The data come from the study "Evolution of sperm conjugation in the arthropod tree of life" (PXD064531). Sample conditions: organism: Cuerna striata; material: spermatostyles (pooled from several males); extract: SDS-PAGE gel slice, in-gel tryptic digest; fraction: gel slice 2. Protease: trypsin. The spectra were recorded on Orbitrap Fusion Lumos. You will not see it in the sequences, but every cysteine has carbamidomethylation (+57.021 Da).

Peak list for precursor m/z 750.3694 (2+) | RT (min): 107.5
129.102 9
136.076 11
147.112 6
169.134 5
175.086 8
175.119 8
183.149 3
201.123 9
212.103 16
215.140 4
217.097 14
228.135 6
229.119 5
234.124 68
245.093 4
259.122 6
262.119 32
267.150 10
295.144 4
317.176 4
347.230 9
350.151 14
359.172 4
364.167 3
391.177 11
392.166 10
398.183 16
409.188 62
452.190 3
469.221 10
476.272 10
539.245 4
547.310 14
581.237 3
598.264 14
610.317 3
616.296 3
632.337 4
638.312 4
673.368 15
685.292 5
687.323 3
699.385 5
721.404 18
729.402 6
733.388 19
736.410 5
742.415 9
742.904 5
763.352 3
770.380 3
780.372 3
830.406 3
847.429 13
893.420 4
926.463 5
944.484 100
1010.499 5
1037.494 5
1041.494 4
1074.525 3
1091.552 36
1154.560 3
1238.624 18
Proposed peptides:
  NFFFPNWAESLK - 99%
Mods: none
Calculated mass: 1498.7245 Da
Error: -0.2 ppm
Backbone bonds with an ion: 9 of 11
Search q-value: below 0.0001
Precursor neutral mass: 1498.724 Da
Order not shown by the fragments: N1-F2, S10-L11
Peaks accounted for: y1 +K at 147.112; y3 +SL at 347.230; y4 +E at 476.272; y5 +A at 547.310; y6 +W at 733.388; y7 +N at 847.429; y8 +P at 944.484; y9 +F at 1091.552; y10 +F at 1238.624; b2 +NF at 262.119; b3 +F at 409.188; y1-H2O at 129.102; y7-NH3 at 830.406; y9-NH3 at 1074.525; b2-NH3 at 245.093; b3-H2O at 391.177; a2 at 234.124; int SL at 201.123; int PN at 212.103; int FF-CO at 267.150; int FF at 295.144; int FPN at 359.172; int PNW at 398.183; int PNWA at 469.221; int PNWAE at 598.264; int PNWAES at 685.292